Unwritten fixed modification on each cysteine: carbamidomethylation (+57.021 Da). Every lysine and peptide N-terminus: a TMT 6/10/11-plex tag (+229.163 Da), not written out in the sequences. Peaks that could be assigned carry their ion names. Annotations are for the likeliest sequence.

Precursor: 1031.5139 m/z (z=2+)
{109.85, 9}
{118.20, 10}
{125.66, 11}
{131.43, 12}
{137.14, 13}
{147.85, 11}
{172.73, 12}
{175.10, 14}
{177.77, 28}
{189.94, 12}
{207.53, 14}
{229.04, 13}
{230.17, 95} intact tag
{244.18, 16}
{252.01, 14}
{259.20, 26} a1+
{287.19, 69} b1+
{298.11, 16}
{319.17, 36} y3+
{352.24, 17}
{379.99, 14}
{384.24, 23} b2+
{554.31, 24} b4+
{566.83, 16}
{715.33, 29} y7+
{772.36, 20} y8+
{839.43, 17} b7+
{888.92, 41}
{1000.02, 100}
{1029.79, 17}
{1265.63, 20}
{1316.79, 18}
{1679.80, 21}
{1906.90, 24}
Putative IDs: {"GPP(ox)GPMGPP(ox)GLAGPP(ox)GESGR": 0.35, "anything else": 0.65}
Measured neutral mass: 2061.013 Da

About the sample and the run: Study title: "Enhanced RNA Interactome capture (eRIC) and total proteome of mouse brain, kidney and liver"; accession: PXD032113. The biological material was derived from Mus musculus. Conditions of this sample: strain: C57BL/6J; genotype: wild type. The peptides result from digestion with trypsin. These spectra were measured on Orbitrap Fusion Lumos.